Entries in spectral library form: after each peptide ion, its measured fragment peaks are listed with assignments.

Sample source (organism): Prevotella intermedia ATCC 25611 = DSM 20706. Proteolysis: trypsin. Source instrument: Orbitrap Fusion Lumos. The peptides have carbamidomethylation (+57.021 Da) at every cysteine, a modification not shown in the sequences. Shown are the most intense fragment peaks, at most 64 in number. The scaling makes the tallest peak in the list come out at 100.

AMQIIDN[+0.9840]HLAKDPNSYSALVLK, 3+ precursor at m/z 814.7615
(127.087 m/z, 43)
(129.102 m/z, 31) "y1-H2O"
(130.086 m/z, 11) "y1-NH3"
(136.076 m/z, 8) "Y immonium"
(147.113 m/z, 21) "y1"
(175.090 m/z, 59) "a2"
(197.128 m/z, 9)
(203.085 m/z, 41) "b2"
(214.155 m/z, 17) "QI-CO internal"
(242.150 m/z, 9) "QI internal"
(260.107 m/z, 16) "MQ internal"
(260.197 m/z, 30) "y2"
(331.144 m/z, 100) "b3"
(359.266 m/z, 17) "y3"
(368.121 m/z, 11) "DN[+0.9840]H internal"
(416.233 m/z, 7) "a4"
(444.228 m/z, 25) "b4"
(481.204 m/z, 14) "IDN[+0.9840]H internal"
(543.388 m/z, 6) "y5"
(546.309 m/z, 9) "y10 2+"
(552.241 m/z, 7)
(565.310 m/z, 11)
(594.289 m/z, 13)
(630.420 m/z, 11) "y6"
(665.326 m/z, 7)
(703.388 m/z, 6) "y13 2+"
(707.371 m/z, 6)
(733.348 m/z, 7)
(741.731 m/z, 16)
(755.857 m/z, 7)
(759.934 m/z, 8) "y14 2+"
(764.359 m/z, 12)
(793.485 m/z, 7) "y7"
(795.367 m/z, 9)
(812.398 m/z, 9)
(820.899 m/z, 12)
(828.460 m/z, 35) "y15 2+"
(832.419 m/z, 7)
(870.436 m/z, 8)
(877.459 m/z, 10) "y16-NH3 2+"
(880.516 m/z, 13) "y8"
(885.974 m/z, 21) "y16 2+"
(908.450 m/z, 9)
(924.421 m/z, 10) "b8"
(933.476 m/z, 9)
(943.487 m/z, 17) "y17 2+"
(943.988 m/z, 28) "y17 2+ M+1"
(991.024 m/z, 9) "y18-H2O 2+"
(991.521 m/z, 13) "y18-NH3 2+"
(994.558 m/z, 8) "y9"
(1000.029 m/z, 38) "y18 2+"
(1003.522 m/z, 6)
(1005.511 m/z, 6)
(1035.480 m/z, 13)
(1048.064 m/z, 11) "y19-NH3 2+"
(1056.572 m/z, 28) "y19 2+"
(1091.610 m/z, 60) "y10"
(1112.092 m/z, 17) "y20-NH3 2+"
(1120.604 m/z, 9) "y20 2+"
(1206.635 m/z, 25) "y11"
(1208.630 m/z, 7)
(1334.729 m/z, 17) "y12"
(1405.767 m/z, 23) "y13"
(1518.850 m/z, 13) "y14"
How sure: secure

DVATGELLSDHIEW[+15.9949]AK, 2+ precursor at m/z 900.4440
(129.102 m/z, 11) "y1-H2O"
(130.086 m/z, 12) "y1-NH3"
(147.113 m/z, 19) "y1"
(173.092 m/z, 20) "AT internal"
(178.245 m/z, 36)
(187.099 m/z, 9)
(187.108 m/z, 82) "a2"
(215.103 m/z, 100) "b2"
(218.150 m/z, 18) "y2"
(256.108 m/z, 19)
(286.140 m/z, 47) "b3"
(288.119 m/z, 24) "TGE internal"
(300.155 m/z, 15) "GEL internal"
(340.126 m/z, 12) "SDH internal"
(359.156 m/z, 19) "ATGE internal"
(385.187 m/z, 13)
(387.188 m/z, 13) "b4"
(401.203 m/z, 11) "TGEL internal"
(402.214 m/z, 96) "y3-H2O"
(420.224 m/z, 16) "y3"
(426.198 m/z, 12) "b5-H2O"
(453.210 m/z, 15) "LSDH internal"
(531.256 m/z, 11) "y4-H2O"
(549.267 m/z, 25) "y4"
(555.240 m/z, 10) "b6-H2O"
(566.293 m/z, 10)
(573.251 m/z, 19) "b6"
(582.255 m/z, 13)
(662.351 m/z, 15) "y5"
(686.336 m/z, 17) "b7"
(694.318 m/z, 14)
(695.333 m/z, 15)
(707.355 m/z, 10) "y12 2+"
(752.357 m/z, 9)
(757.870 m/z, 12) "y13 2+"
(758.379 m/z, 12) "y13 2+ M+1"
(781.345 m/z, 37)
(784.323 m/z, 10)
(793.402 m/z, 11) "y14 2+"
(799.411 m/z, 50)
(808.413 m/z, 13)
(853.406 m/z, 11)
(855.367 m/z, 15)
(865.445 m/z, 12)
(894.431 m/z, 27)
(914.437 m/z, 24) "y7"
(983.457 m/z, 18)
(1001.468 m/z, 79)
(1007.519 m/z, 17)
(1095.531 m/z, 14)
(1096.542 m/z, 17) "y9-H2O"
(1114.552 m/z, 56) "y9"
(1138.540 m/z, 17) "b11"
(1209.635 m/z, 11) "y10-H2O"
(1227.638 m/z, 41) "y10"
(1251.622 m/z, 14) "b12"
(1309.639 m/z, 11)
(1357.688 m/z, 9)
(1368.636 m/z, 12)
(1380.661 m/z, 46) "b13"
(1413.699 m/z, 49) "y12"
(1514.751 m/z, 32) "y13"
(1585.774 m/z, 9) "y14"
(1586.788 m/z, 12) "y14 M+1"
How sure: probable

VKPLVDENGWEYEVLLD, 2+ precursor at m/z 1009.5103
(129.102 m/z, 100)
(130.065 m/z, 18)
(136.076 m/z, 74) "Y immonium"
(159.091 m/z, 40) "W immonium"
(178.248 m/z, 12)
(181.097 m/z, 20)
(183.149 m/z, 17)
(185.165 m/z, 11) "LV-CO internal"
(199.180 m/z, 42) "LL-CO internal"
(211.144 m/z, 17) "b2-NH3"
(213.160 m/z, 9) "LV internal"
(227.175 m/z, 41) "LL internal"
(228.171 m/z, 37) "b2"
(229.118 m/z, 15) "y2-H2O"
(247.129 m/z, 41) "y2"
(265.118 m/z, 15) "EY-CO internal"
(275.103 m/z, 14) "EY-H2O internal"
(293.113 m/z, 56) "EY internal"
(310.213 m/z, 16) "PLV internal"
(316.130 m/z, 8) "WE internal"
(342.202 m/z, 9) "y3-H2O"
(358.150 m/z, 8) "NGW internal"
(367.234 m/z, 9)
(392.182 m/z, 22) "YEV internal"
(416.142 m/z, 10) "DENG internal"
(422.157 m/z, 12) "EYE internal"
(423.224 m/z, 22)
(425.240 m/z, 26) "PLVD internal"
(438.308 m/z, 21) "b4"
(466.303 m/z, 23)
(522.293 m/z, 11)
(537.375 m/z, 16) "b5"
(554.283 m/z, 11) "PLVDE internal"
(555.801 m/z, 11)
(634.320 m/z, 18) "b11 2+"
(652.402 m/z, 9) "b6"
(668.326 m/z, 13) "PLVDEN internal"
(715.851 m/z, 16) "b12 2+"
(730.838 m/z, 8)
(731.263 m/z, 14)
(771.865 m/z, 9) "b13-NH3 2+"
(780.377 m/z, 11) "b13 2+"
(780.874 m/z, 24)
(781.446 m/z, 8) "b7"
(866.405 m/z, 8)
(883.432 m/z, 13)
(894.406 m/z, 9)
(911.424 m/z, 12)
(952.510 m/z, 14) "b9"
(991.455 m/z, 11)
(992.475 m/z, 13)
(1040.472 m/z, 38)
(1138.586 m/z, 37) "b10"
(1168.559 m/z, 12)
(1203.530 m/z, 18)
(1267.631 m/z, 79) "b11"
(1315.557 m/z, 11)
(1332.581 m/z, 32)
(1385.696 m/z, 11)
(1430.693 m/z, 19) "b12"
(1431.663 m/z, 20)
(1460.659 m/z, 13)
(1559.735 m/z, 50) "b13"
(1658.810 m/z, 17) "b14"
How sure: secure